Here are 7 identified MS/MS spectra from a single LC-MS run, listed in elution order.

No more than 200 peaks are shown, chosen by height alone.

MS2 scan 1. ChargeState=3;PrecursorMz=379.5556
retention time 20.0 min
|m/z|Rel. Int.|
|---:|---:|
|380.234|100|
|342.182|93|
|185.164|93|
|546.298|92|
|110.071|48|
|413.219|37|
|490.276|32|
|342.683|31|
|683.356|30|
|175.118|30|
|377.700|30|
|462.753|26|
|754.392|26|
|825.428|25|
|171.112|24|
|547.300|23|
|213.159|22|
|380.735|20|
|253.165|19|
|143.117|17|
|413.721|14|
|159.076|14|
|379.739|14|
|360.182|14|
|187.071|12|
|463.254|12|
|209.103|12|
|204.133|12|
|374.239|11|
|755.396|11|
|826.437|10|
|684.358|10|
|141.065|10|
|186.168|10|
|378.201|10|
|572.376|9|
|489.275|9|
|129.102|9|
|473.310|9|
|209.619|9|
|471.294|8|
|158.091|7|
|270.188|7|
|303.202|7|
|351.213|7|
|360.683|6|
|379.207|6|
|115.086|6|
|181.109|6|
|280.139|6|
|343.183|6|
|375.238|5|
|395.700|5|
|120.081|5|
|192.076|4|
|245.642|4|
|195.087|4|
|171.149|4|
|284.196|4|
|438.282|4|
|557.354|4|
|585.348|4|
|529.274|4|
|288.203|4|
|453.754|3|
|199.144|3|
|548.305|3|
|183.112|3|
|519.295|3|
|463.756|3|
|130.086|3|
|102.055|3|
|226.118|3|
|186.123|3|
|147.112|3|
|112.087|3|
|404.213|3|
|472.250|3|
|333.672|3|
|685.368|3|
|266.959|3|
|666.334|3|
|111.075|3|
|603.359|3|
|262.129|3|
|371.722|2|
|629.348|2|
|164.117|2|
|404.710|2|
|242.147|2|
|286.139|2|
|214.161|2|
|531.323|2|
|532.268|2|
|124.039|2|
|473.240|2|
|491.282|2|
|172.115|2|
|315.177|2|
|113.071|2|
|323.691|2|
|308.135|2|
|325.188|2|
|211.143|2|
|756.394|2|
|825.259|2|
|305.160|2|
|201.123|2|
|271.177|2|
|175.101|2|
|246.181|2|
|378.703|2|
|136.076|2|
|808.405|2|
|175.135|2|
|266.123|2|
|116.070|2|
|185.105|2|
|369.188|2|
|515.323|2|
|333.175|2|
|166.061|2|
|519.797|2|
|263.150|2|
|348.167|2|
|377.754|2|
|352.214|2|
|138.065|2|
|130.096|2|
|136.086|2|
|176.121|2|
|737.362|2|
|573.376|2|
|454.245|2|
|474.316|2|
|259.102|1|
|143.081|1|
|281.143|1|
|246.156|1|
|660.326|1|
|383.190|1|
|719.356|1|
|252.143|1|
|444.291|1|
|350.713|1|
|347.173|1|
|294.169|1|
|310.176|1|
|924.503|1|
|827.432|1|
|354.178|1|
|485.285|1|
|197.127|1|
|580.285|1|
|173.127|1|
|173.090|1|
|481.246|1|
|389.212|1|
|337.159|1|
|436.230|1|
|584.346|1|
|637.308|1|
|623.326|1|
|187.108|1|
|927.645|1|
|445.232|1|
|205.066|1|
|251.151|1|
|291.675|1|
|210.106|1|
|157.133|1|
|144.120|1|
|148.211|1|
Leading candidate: VIVAAHGNSLR
Certainty: 99%
Peak annotations: 342.18 = y(6)++; 185.16 = a(2)+; 546.30 = y(5)+; 110.07 = imm. H; 413.22 = y(8)++; 342.68 = y(6)++ iso1; 683.36 = y(6)+; 175.12 = y(1)+; 377.70 = y(7)++; 462.75 = y(9)++; 754.39 = y(7)+; 825.43 = y(8)+; 171.11 = VA internal; 547.30 = y(5)+ iso1; 213.16 = b(2)+; 143.12 = VA-CO internal; 413.72 = y(8)++ iso1; 463.25 = y(9)++ iso1; 209.10 = AH internal; 755.40 = y(7)+ iso1; 826.44 = y(8)+ iso1; 684.36 = y(6)+ iso1; 186.17 = a(2)+ iso1; 378.20 = y(7)++ iso1; 489.28 = y(4)+; 158.09 = y(1)-NH3+; 379.21 = VAAH internal; 115.09 = AA-CO internal; 181.11 = AH-CO internal; 280.14 = AAH internal; 343.18 = y(6)++ iso2; 195.09 = HG internal; 284.20 = IVA internal; 529.27 = y(5)-NH3+; 288.20 = y(2)+; 548.31 = y(5)+ iso2; 183.11 = SL-H2O internal; 519.30 = y(10)++; 463.76 = y(9)++ iso2; 112.09 = imm. R-NH3; 404.21 = y(8)-H2O++; 472.25 = y(4)-NH3+; 333.67 = y(6)-NH3++; 666.33 = y(6)-NH3+; 111.08 = imm. H iso1; 242.15 = VAA internal; 214.16 = b(2)+ iso1; 172.12 = VA internal iso1; 756.39 = y(7)+ iso2; 201.12 = SL internal; 271.18 = y(2)-NH3+; 378.70 = y(7)++ iso2; 808.41 = y(8)-NH3+; 266.12 = AHG internal; 369.19 = y(7)-NH3++; 333.18 = y(6)-H2O++; 519.80 = y(10)++ iso1; 176.12 = y(1)+ iso1; 737.36 = y(7)-NH3+; 259.10 = GNS internal; 143.08 = AA internal; 281.14 = AAH internal iso1; 924.50 = y(9)+; 173.13 = SL-CO internal; 337.16 = AAHG internal; 210.11 = AH internal iso1; 144.12 = VA-CO internal iso1

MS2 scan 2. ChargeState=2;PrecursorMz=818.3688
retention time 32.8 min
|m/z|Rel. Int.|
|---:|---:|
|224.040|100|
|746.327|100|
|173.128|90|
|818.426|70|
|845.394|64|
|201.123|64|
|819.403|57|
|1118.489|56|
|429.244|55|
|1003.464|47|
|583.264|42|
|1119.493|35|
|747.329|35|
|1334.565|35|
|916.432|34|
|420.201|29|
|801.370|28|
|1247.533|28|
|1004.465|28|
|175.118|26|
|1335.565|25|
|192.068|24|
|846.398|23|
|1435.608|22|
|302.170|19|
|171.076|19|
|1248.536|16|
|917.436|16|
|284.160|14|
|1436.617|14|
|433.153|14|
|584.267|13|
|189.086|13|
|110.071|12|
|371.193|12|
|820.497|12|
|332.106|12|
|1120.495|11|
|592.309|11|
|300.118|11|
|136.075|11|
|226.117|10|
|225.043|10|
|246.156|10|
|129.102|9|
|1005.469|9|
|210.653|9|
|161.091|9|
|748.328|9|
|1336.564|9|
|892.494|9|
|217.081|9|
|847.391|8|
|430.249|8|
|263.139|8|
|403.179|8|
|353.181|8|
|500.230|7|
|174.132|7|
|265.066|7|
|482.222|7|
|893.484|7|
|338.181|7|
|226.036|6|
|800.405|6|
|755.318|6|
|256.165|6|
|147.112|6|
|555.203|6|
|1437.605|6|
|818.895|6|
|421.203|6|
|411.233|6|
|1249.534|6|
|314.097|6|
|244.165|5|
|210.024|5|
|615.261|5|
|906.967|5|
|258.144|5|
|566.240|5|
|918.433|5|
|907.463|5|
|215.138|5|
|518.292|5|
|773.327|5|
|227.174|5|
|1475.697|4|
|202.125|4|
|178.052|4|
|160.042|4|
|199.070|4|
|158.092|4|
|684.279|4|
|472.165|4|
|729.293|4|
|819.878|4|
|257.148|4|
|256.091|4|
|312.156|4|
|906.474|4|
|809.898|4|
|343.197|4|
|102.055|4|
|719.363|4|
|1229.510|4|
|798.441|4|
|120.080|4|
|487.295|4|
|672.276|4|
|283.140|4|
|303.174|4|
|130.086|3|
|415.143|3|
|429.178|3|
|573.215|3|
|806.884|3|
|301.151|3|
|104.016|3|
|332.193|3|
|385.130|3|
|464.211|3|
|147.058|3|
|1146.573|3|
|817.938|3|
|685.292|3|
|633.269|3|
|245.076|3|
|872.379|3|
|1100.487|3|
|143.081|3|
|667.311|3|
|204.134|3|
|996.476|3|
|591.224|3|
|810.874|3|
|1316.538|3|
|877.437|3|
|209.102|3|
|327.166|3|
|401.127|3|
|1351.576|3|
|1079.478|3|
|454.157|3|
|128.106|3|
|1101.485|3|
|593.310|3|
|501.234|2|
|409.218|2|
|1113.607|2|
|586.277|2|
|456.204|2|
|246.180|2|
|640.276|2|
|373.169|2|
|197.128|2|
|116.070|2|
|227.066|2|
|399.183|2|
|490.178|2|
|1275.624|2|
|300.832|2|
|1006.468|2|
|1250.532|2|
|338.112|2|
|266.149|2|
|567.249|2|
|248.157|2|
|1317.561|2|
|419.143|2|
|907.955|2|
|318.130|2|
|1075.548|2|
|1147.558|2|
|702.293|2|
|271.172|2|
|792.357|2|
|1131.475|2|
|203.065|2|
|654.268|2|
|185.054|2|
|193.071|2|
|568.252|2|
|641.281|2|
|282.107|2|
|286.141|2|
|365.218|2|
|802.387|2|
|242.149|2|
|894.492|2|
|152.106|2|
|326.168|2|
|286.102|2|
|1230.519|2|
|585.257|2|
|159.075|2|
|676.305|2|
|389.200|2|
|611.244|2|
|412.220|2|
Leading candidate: SLTSEDSAVYYC[+71.0371]AR
Certainty: 90%
Peak annotations: 746.33 = y(5)+; 173.13 = a(2)+; 845.39 = y(6)+; 201.12 = b(2)+; 1118.49 = y(9)+; 1003.46 = y(8)+; 583.26 = y(4)+; 1119.49 = y(9)+ iso1; 747.33 = y(5)+ iso1; 1334.57 = y(11)+; 916.43 = y(7)+; 420.20 = y(3)+; 1247.53 = y(10)+; 1004.47 = y(8)+ iso1; 175.12 = y(1)+; 1335.57 = y(11)+ iso1; 846.40 = y(6)+ iso1; 1435.61 = y(12)+; 302.17 = b(3)+; 171.08 = TS-H2O internal; 1248.54 = y(10)+ iso1; 917.44 = y(7)+ iso1; 284.16 = b(3)-H2O+; 1436.62 = y(12)+ iso1; 433.15 = TSED internal; 584.27 = y(4)+ iso1; 189.09 = TS internal; 371.19 = b(4)-H2O+; 332.11 = SED internal; 1120.50 = y(9)+ iso2; 300.12 = TSE-H2O internal; 136.08 = imm. Y; 246.16 = y(2)+; 1005.47 = y(8)+ iso2; 161.09 = TS-CO internal; 748.33 = y(5)+ iso2; 1336.56 = y(11)+ iso2; 217.08 = SE internal; 263.14 = VY internal; 403.18 = y(3)-NH3+; 500.23 = b(5)-H2O+; 174.13 = a(2)+ iso1; 421.20 = y(3)+ iso1; 1249.53 = y(10)+ iso2; 314.10 = SED-H2O internal; 615.26 = b(6)-H2O+; 258.14 = SAV internal; 566.24 = y(4)-NH3+; 918.43 = y(7)+ iso2; 215.14 = LT internal; 773.33 = b(8)-H2O+; 202.13 = b(2)+ iso1; 199.07 = SE-H2O internal; 158.09 = y(1)-NH3+; 102.06 = imm. E; 303.17 = b(3)+ iso1; 633.27 = b(6)+; 245.08 = ED internal; 1100.49 = y(9)-H2O+; 1101.49 = y(9)-H2O+ iso1; 501.23 = b(5)-H2O+ iso1; 373.17 = DSAV internal; 197.13 = LT-H2O internal; 227.07 = ED-H2O internal; 1006.47 = y(8)+ iso3; 1250.53 = y(10)+ iso3; 419.14 = SEDS internal; 318.13 = TSE internal; 702.29 = b(7)-H2O+; 203.07 = DS internal; 185.05 = DS-H2O internal; 159.08 = SA internal; 389.20 = b(4)+

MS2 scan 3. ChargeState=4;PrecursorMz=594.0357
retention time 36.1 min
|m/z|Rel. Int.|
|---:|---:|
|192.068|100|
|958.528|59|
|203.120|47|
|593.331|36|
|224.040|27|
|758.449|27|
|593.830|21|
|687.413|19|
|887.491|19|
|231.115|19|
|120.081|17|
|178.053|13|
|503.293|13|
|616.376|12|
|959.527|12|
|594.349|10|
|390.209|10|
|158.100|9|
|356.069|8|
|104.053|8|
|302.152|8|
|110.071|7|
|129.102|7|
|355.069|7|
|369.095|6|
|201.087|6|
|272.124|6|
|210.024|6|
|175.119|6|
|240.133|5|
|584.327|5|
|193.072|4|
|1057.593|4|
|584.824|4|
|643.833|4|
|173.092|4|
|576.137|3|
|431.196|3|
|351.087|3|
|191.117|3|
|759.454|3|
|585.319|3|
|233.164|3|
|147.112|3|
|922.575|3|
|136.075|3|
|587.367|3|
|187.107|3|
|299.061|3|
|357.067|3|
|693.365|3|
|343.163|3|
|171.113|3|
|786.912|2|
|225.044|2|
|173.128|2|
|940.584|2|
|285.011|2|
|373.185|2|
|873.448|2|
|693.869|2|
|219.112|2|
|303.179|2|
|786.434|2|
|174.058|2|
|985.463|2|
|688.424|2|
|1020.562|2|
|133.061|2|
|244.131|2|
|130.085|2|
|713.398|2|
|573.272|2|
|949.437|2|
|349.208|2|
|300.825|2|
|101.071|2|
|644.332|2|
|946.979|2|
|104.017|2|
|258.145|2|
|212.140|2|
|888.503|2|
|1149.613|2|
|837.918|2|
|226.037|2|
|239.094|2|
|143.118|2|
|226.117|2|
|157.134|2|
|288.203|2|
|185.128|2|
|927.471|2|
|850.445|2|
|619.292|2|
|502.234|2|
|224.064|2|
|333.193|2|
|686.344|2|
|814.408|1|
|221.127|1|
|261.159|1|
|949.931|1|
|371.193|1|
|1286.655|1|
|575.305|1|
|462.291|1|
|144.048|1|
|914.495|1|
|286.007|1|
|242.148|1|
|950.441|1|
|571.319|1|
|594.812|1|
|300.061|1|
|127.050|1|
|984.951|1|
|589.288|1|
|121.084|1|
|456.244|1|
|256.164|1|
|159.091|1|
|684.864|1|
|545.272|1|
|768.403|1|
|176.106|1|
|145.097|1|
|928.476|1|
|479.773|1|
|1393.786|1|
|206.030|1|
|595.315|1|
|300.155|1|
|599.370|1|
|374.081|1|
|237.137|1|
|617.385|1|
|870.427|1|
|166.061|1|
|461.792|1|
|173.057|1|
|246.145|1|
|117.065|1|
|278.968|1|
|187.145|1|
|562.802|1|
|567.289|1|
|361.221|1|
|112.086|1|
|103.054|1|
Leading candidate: AEAESWYQTKYEELQITAGR
Certainty: 90%
Peak annotations: 758.45 = y(7)+; 887.49 = y(8)+; 201.09 = b(2)+; 272.12 = b(3)+; 175.12 = y(1)+; 173.09 = a(2)+; 759.45 = y(7)+ iso1; 136.08 = imm. Y; 303.18 = y(3)+; 985.46 = b(16)++; 244.13 = a(3)+; 101.07 = imm. Q; 850.45 = y(14)++; 159.09 = imm. W; 567.29 = y(14)+++; 112.09 = imm. R-NH3
Looks chimeric with: MVAEAALLSQR, 2+, precursor 594.83. Ions: 231.12 = b(2)+; 302.15 = b(3)+; 390.21 = y(3)+; 431.20 = b(4)+; 502.23 = b(5)+; 503.29 = y(4)+; 573.27 = b(6)+; 616.38 = y(5)+; 687.41 = y(6)+; 958.53 = y(9)+; 1057.59 = y(10)+

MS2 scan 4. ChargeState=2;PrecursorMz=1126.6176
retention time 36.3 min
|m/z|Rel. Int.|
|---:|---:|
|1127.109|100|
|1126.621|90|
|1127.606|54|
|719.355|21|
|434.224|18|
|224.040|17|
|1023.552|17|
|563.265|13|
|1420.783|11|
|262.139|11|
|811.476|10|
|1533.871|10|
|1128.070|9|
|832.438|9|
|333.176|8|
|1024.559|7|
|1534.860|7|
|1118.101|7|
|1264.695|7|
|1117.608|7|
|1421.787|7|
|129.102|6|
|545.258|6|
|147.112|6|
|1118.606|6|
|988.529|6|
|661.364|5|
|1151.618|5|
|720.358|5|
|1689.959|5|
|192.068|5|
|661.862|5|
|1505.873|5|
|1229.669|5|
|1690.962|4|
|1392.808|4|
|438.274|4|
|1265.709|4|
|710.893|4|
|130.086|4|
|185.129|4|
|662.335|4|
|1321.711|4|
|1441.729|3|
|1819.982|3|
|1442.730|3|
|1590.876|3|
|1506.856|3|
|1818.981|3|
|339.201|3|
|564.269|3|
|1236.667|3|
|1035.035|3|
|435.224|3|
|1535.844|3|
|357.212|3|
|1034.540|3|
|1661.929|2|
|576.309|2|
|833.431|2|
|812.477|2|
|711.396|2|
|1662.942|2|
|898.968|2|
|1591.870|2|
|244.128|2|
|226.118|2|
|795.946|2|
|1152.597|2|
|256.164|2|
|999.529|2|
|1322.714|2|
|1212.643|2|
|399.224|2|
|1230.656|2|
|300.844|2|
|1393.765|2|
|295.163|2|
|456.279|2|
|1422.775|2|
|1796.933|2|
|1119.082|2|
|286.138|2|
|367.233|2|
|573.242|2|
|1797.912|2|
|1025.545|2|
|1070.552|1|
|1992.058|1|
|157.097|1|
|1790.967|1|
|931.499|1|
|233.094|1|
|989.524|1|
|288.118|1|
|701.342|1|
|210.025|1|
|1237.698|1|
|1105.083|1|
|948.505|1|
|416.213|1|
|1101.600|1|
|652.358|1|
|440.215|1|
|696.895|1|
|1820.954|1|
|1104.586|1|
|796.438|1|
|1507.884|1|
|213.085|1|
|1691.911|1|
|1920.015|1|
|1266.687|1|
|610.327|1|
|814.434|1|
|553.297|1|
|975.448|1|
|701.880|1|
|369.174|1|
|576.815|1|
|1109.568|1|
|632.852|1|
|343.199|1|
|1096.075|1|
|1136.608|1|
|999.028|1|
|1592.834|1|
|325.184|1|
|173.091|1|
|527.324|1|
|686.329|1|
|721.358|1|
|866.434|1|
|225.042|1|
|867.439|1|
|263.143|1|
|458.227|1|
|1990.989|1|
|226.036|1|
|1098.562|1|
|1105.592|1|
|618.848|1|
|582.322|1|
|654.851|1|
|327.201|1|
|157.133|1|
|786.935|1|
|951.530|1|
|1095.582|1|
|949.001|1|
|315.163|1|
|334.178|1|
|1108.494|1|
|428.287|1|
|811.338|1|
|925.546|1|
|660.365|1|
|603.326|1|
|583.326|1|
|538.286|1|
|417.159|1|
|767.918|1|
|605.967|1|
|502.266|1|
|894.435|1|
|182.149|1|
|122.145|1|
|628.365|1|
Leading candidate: LAATVAQRPDQIGVIGVETADK
Certainty: 99%
Peak annotations: 719.36 = y(7)+; 434.22 = y(4)+; 1023.55 = b(10)+; 563.27 = y(5)+; 1420.78 = b(14)+; 262.14 = y(2)+; 811.48 = b(8)+; 1533.87 = b(15)+; 832.44 = y(8)+; 333.18 = y(3)+; 1024.56 = b(10)+ iso1; 1118.10 = precursor-H2O++ iso1; 1264.70 = b(12)+; 1117.61 = precursor-H2O++; 1421.79 = b(14)+ iso1; 129.10 = y(1)-H2O+; 545.26 = y(5)-H2O+; 147.11 = y(1)+; 1118.61 = precursor-H2O++ iso2; 988.53 = y(10)+; 661.36 = b(13)++; 1151.62 = b(11)+; 720.36 = y(7)+ iso1; 1689.96 = b(17)+; 661.86 = b(13)++ iso1; 1505.87 = a(15)+; 1229.67 = y(12)+; 1690.96 = b(17)+ iso1; 438.27 = b(5)-H2O+; 1265.71 = b(12)+ iso1; 710.89 = b(14)++; 130.09 = y(1)-NH3+; 185.13 = b(2)+; 662.34 = y(6)+; 1321.71 = b(13)+; 1441.73 = y(14)+; 1819.98 = b(18)+ iso1; 1442.73 = y(14)+ iso1; 1590.88 = b(16)+; 1818.98 = b(18)+; 339.20 = b(4)-H2O+; 564.27 = y(5)+ iso1; 1035.04 = y(20)++ iso1; 435.22 = y(4)+ iso1; 357.21 = b(4)+; 1034.54 = y(20)++; 576.31 = b(11)++; 812.48 = b(8)+ iso1; 711.40 = b(14)++ iso1; 898.97 = y(17)++; 1591.87 = b(16)+ iso1; 244.13 = y(2)-H2O+; 795.95 = b(16)++; 256.16 = b(3)+; 999.53 = y(19)++ iso1; 1322.71 = b(13)+ iso1; 1212.64 = y(12)-NH3+; 399.22 = IGVE internal; 456.28 = b(5)+; 1796.93 = y(17)+; 286.14 = GVE internal; 1025.55 = y(20)-H2O++; 157.10 = GV internal; 931.50 = y(9)+; 989.52 = y(10)+ iso1; 288.12 = TAD internal; 701.34 = y(7)-H2O+; 948.51 = y(18)++; 416.21 = y(4)-H2O+; 1101.60 = y(11)+; 652.36 = b(13)-H2O++; 213.09 = PD internal; 814.43 = y(8)-H2O+; 701.88 = b(14)-H2O++; 576.82 = b(11)++ iso1; 632.85 = b(12)++; 999.03 = y(19)++; 173.09 = AT internal; 527.32 = b(6)+; 721.36 = y(7)+ iso2; 263.14 = y(2)+ iso1; 327.20 = GVIG internal; 157.13 = a(2)+; 786.94 = b(16)-H2O++; 951.53 = b(19)-H2O++; 949.00 = y(18)++ iso1; 315.16 = y(3)-H2O+; 334.18 = y(3)+ iso1; 428.29 = a(5)+; 417.16 = ETAD internal

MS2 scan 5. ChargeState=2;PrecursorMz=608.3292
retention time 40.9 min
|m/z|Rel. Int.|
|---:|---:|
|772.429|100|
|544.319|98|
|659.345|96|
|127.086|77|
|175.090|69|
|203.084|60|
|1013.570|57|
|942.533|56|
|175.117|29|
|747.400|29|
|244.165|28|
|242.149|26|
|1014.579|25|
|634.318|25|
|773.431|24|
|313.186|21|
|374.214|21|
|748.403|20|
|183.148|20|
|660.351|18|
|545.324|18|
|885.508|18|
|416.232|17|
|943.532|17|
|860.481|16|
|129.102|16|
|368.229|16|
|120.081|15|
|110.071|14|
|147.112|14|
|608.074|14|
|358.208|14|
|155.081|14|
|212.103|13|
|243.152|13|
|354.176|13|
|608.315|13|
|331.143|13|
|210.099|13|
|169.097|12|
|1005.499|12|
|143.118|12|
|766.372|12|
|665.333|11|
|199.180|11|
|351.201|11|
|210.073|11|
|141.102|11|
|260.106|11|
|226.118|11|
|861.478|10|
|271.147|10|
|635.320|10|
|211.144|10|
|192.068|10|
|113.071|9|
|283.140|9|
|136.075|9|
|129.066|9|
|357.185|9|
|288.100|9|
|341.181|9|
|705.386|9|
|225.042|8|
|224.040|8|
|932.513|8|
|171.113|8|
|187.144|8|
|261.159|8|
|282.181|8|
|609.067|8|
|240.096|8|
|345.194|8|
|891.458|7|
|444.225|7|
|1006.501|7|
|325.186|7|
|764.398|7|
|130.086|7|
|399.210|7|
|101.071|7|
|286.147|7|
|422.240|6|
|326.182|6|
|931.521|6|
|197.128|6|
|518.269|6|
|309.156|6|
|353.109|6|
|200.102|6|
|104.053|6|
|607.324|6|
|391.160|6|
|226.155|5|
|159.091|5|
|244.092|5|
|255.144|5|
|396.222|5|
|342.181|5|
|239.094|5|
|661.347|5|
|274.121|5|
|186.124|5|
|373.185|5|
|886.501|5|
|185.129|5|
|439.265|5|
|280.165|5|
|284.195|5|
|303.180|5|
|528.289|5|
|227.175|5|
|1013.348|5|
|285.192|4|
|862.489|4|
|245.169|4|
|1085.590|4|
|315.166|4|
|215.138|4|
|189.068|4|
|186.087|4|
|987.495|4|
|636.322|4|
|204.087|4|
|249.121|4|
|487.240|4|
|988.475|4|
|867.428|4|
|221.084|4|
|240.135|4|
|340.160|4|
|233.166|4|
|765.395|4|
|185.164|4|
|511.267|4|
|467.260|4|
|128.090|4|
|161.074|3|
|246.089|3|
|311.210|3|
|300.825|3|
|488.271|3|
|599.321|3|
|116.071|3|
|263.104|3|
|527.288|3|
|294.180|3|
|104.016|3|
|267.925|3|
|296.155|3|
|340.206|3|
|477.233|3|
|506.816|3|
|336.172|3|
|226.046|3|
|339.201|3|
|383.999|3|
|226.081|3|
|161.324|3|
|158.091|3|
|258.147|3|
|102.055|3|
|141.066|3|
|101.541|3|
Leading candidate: AMAGLIDGIAQR
Certainty: 99%
Peak annotations: 772.43 = y(7)+; 544.32 = y(5)+; 659.35 = y(6)+; 175.09 = a(2)+; 203.08 = b(2)+; 1013.57 = y(10)+; 942.53 = y(9)+; 175.12 = y(1)+; 242.15 = AGL internal; 1014.58 = y(10)+ iso1; 773.43 = y(7)+ iso1; 313.19 = IAQ internal; 374.21 = y(3)+; 660.35 = y(6)+ iso1; 545.32 = y(5)+ iso1; 885.51 = y(8)+; 416.23 = a(5)+; 943.53 = y(9)+ iso1; 331.14 = b(4)+; 143.12 = GL-CO internal; 199.18 = LI-CO internal; 260.11 = MAG internal; 357.19 = y(3)-NH3+; 171.11 = GL internal; 444.23 = b(5)+; 101.07 = imm. Q; 286.15 = y(2)-NH3+; 200.10 = AQ internal; 104.05 = imm. M; 274.12 = b(3)+; 185.13 = IA internal; 284.20 = GLI internal; 303.18 = y(2)+; 227.18 = LI internal; 204.09 = b(2)+ iso1; 599.32 = precursor-H2O++; 527.29 = y(5)-NH3+; 158.09 = y(1)-NH3+
Looks chimeric with: AGGPALLFENPK, 2+, precursor 607.33. Ions: 129.07 = b(2)+; 147.11 = y(1)+; 186.09 = b(3)+; 244.17 = y(2)+; 283.14 = b(4)+; 354.18 = b(5)+; 358.21 = y(3)+; 467.26 = b(6)+; 634.32 = y(5)+; 747.40 = y(6)+; 860.48 = y(7)+; 931.52 = y(8)+; 1085.59 = y(10)+

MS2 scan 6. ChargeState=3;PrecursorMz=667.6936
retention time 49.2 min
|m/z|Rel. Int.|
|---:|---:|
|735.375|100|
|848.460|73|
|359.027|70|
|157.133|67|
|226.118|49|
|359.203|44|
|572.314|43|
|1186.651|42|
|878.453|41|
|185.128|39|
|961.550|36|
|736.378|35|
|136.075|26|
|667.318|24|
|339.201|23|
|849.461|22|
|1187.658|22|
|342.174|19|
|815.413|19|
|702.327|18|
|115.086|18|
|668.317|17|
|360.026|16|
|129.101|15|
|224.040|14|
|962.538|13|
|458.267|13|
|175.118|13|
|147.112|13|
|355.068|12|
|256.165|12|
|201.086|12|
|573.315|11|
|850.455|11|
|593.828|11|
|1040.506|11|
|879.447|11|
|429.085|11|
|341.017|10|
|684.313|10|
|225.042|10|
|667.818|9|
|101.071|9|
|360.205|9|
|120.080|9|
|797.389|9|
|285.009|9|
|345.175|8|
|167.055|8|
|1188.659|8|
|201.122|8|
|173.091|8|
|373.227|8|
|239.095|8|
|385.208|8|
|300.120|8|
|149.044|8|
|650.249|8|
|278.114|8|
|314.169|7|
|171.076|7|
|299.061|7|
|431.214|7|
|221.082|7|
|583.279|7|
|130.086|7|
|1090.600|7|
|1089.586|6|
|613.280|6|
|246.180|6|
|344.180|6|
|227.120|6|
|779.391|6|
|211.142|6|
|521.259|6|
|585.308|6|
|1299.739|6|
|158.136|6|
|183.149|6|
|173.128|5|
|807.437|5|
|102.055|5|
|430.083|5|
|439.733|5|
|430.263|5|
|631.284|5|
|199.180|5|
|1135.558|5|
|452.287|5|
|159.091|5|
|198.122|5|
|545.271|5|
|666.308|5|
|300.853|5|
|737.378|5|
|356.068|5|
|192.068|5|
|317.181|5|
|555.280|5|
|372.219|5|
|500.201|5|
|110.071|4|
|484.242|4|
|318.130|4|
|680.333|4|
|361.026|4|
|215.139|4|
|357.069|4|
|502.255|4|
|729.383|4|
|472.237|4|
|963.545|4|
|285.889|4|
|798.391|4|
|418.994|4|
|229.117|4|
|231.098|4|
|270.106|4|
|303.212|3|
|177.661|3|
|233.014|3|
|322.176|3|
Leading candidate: AIAESTELPQILYNVPSR
Certainty: 99%
Peak annotations: 735.38 = y(6)+; 848.46 = y(7)+; 157.13 = a(2)+; 226.12 = PQ internal; 359.20 = y(3)+; 572.31 = y(5)+; 1186.65 = y(10)+; 185.13 = b(2)+; 961.55 = y(8)+; 736.38 = y(6)+ iso1; 136.08 = imm. Y; 339.20 = LPQ internal; 849.46 = y(7)+ iso1; 1187.66 = y(10)+ iso1; 342.17 = y(3)-NH3+; 815.41 = b(8)+; 702.33 = b(7)+; 458.27 = y(4)+; 175.12 = y(1)+; 256.17 = b(3)+; 201.09 = AE internal; 573.32 = y(5)+ iso1; 593.83 = y(10)++; 1040.51 = b(10)+; 684.31 = b(7)-H2O+; 101.07 = imm. Q; 360.21 = y(3)+ iso1; 797.39 = b(8)-H2O+; 1188.66 = y(10)+ iso2; 173.09 = AE-CO internal; 385.21 = b(4)+; 300.12 = EST-H2O internal; 278.11 = YN internal; 314.17 = IAE internal; 431.21 = STEL internal; 1089.59 = y(9)+; 344.18 = TEL internal; 227.12 = PQ internal iso1; 211.14 = LP internal; 585.31 = y(10)-NH3++; 1299.74 = y(11)+; 158.14 = a(2)+ iso1; 183.15 = LP-CO internal; 102.06 = imm. E; 452.29 = LPQI internal; 198.12 = PQ-CO internal; 737.38 = y(6)+ iso2; 555.28 = b(6)-H2O+; 318.13 = EST internal; 472.24 = b(5)+; 798.39 = b(8)-H2O+ iso1; 231.10 = TE internal

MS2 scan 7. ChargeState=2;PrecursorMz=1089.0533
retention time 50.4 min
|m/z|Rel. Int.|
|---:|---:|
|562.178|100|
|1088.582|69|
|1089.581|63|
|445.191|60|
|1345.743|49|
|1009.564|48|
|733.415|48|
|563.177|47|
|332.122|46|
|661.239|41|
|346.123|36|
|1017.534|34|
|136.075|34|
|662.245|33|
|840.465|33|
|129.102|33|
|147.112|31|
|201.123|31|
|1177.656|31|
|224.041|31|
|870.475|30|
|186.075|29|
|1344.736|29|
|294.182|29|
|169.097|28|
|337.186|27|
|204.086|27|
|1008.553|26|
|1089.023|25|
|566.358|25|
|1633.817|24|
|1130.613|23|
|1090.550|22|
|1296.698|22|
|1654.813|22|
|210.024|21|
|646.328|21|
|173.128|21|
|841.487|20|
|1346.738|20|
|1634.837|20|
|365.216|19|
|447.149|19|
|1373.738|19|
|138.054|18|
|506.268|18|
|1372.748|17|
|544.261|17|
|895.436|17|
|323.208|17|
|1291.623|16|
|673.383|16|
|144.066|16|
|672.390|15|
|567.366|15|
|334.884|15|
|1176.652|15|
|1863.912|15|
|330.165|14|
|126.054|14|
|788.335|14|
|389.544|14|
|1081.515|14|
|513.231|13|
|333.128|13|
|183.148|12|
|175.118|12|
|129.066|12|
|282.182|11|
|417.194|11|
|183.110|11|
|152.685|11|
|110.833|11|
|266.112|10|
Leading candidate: VTEDVSC[+71.0371]LELFHGPTLAFK
Certainty: 90%
Peak annotations: 445.19 = b(4)+; 733.42 = y(7)+; 346.12 = TED internal; 1017.53 = y(9)+; 129.10 = y(1)-H2O+; 147.11 = y(1)+; 201.12 = b(2)+; 870.48 = y(8)+; 294.18 = y(2)+; 1633.82 = y(14)+; 1130.61 = y(10)+; 173.13 = a(2)+; 365.22 = y(3)+; 1372.75 = y(12)+; 544.26 = b(5)+; 330.17 = b(3)+; 417.19 = a(4)+; 183.11 = b(2)-H2O+

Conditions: Proteins were subjected to digestion with trypsin. Measured on Q Exactive HF.